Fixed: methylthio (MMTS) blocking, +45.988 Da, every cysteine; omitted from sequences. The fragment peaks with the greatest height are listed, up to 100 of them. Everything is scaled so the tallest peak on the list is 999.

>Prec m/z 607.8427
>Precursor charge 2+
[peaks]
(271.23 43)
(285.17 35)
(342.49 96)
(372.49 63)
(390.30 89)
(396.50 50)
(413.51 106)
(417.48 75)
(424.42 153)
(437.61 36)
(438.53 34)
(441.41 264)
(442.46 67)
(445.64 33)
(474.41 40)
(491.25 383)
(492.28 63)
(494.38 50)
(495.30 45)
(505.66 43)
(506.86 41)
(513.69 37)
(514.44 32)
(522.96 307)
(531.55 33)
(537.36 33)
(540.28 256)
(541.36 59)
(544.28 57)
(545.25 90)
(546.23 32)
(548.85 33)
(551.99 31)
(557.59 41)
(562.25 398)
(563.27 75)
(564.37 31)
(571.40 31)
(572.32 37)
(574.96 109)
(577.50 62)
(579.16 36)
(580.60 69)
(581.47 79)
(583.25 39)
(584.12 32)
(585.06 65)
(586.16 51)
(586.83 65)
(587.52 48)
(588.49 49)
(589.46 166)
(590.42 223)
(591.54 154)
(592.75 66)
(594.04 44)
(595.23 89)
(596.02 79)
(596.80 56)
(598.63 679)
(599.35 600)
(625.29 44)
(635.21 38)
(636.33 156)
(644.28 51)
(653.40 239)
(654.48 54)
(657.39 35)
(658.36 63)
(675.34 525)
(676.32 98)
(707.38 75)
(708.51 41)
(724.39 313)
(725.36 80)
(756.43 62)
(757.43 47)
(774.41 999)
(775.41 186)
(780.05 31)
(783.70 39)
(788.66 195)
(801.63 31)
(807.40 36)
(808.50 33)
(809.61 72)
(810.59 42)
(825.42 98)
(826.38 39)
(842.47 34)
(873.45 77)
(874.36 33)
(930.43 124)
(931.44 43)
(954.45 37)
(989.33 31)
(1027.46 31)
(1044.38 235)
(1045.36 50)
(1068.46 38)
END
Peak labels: 390.30 y3, 491.25 y4, 562.25 y5, 675.34 y6, 774.41 y7, 873.45 y8, 930.43 y9, 522.96 y10++, 285.17 b3, 441.41 b5, 540.28 b6, 653.40 b7, 724.39 b8, 825.42 b9, 954.45 b10, 1068.46 b11, 544.28 y5-H2O, 545.25 y5-NH3, 657.39 y6-H2O, 658.36 y6-NH3, 756.43 y7-H2O, 636.33 b7-NH3, 707.38 b8-NH3, 807.40 b9-H2O, 598.63 precursor-H2O++, 442.46 b5 isotope, 492.28 y4 isotope, 541.36 b6 isotope, 546.23 y5-NH3 isotope, 563.27 y5 isotope, 654.48 b7 isotope, 676.32 y6 isotope, 708.51 b8-NH3 isotope, 725.36 b8 isotope, 775.41 y7 isotope, 826.38 b9 isotope, 874.36 y8 isotope, 931.44 y9 isotope
Suggested sequence: AVNGVVIATENK 99%
Elemental formula: C52H91N15O18
Calculated mass: 1213.6667 Da
Precursor mass error: +3.5 ppm
Bonds covered: 10 of 11
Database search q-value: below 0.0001
Source protein: Proteasome subunit alpha type (BEMITA_LOCUS3381, A0A9P0A1U1)
Residues: 40-51
Precursor neutral mass: 1213.671 Da
Residues the ladder does not order: A1-V2

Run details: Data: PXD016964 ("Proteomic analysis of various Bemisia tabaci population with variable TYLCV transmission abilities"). The sample derives from Bemisia tabaci. Experimental condition: material: whole adult insects; medium: cotton seedlings. The peptides result from digestion with trypsin. The experiment used LTQ Orbitrap Velos as its mass spectrometer. Fragment masses are of low resolution, good to about 0.5 m/z.